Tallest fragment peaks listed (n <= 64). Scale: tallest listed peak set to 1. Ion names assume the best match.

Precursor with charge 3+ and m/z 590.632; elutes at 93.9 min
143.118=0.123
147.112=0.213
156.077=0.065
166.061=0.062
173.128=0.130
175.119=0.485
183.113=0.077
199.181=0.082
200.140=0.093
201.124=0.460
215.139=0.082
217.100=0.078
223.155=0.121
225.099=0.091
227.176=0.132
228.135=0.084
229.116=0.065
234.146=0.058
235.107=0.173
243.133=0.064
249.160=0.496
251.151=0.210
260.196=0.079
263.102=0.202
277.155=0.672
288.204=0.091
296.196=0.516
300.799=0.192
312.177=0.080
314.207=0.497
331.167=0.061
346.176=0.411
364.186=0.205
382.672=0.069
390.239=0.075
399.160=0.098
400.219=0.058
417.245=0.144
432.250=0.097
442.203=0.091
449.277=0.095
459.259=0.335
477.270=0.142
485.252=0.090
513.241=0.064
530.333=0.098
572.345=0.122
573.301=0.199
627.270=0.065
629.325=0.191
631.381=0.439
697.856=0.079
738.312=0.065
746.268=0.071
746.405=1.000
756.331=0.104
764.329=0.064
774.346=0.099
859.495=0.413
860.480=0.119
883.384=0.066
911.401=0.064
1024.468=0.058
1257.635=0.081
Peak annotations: y1 +R = 175.12 | y3 +LE = 417.25 | y4 +L = 530.33 | y5 +T = 631.38 | y6 +D = 746.41 | y7 +I = 859.50 | y11 = 1257.64 | y11++ = 629.33 | y12++ +H = 697.86 | b2 +FD = 263.10 | b4 +LH = 513.24 | b7 +SSS = 774.35 | b8 +H = 911.40 | b9 +I = 1024.47 | y3-NH3 = 400.22 | b7-H2O = 756.33 | a2 = 235.11 | a4 = 485.25 | int(HSSS) = 399.16
Top hit: FDLHSSSHIDTLLER
Probability correct: 99%
Formula: C77H120N22O26; Share of listed intensity explained: 35%; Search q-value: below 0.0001; From protein: Protein phosphatase 6, regulatory subunit 3 (Ppp6r3, A0ABK0LZ23)

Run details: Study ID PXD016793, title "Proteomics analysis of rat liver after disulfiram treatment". The sample comes from Rattus norvegicus. Experimental condition: strain: Sprague-Dawley; material: liver; treatment: none (standard diet alone); dose: 0 mg/kg body weight; medium: standard diet; time: 12 weeks. Digestion enzyme: trypsin. MS2 spectra: HCD, acquired on Q Exactive.